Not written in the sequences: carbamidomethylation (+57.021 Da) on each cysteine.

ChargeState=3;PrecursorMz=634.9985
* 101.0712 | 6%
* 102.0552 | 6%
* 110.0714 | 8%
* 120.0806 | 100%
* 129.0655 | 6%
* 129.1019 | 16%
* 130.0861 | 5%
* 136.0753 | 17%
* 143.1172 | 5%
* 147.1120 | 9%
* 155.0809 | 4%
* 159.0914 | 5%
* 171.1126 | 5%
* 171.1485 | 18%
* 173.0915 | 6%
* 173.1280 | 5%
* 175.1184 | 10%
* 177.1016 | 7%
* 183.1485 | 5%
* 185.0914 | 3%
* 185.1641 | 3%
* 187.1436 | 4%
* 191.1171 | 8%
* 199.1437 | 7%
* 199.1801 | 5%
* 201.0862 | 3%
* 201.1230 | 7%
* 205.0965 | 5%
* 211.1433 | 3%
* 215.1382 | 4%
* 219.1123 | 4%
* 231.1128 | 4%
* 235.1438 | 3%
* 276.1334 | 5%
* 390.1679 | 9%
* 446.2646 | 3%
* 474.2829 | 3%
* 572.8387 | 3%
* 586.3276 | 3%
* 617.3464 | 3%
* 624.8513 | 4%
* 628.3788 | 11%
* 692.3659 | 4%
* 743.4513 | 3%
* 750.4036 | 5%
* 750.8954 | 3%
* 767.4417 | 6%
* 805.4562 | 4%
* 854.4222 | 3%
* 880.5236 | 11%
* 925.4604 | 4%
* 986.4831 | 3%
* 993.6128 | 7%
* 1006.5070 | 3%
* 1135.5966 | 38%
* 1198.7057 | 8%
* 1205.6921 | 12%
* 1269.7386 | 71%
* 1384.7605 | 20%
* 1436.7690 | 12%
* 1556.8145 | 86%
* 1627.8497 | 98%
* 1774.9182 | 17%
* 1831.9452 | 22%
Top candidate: AGFAGDDAPRAVFPSIVGR
Posterior probability: 0.98
Not ruled out: none close
Calculated mass: 1901.9748 Da
Cleavages seen: 10 of 18
Neutral mass: 1901.974 Da
Order taken from the database: P9-F13, P14-G18
Fragment ions:
- a2+, 101.0712
- immonium F, 120.0806
- b2+, 129.0655
- internal AV-CO, 143.1172
- internal AV, 171.1126
- internal SI-CO, 173.1280
- y1+, 175.1184
- internal GF-CO, 177.1016
- internal PS, 185.0914
- internal FA-CO, 191.1171
- internal SI, 201.1230
- internal GF, 205.0965
- internal FA, 219.1123
- b3+, 276.1334
- internal RAVF, 474.2829
- y6+, 628.3788
- y14++, 750.4036
- y11+, 1198.7057
- y12+, 1269.7386
- y13+, 1384.7605
- y15+, 1556.8145
- y16+, 1627.8497
- y17+, 1774.9182
- y18+, 1831.9452

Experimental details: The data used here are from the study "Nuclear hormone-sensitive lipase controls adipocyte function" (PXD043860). Source organism: Homo sapiens. Peptides were produced with trypsin as the protease. Measured on Q Exactive. Processing: isotope clusters collapsed and converted to charge 1; other peaks left as measured.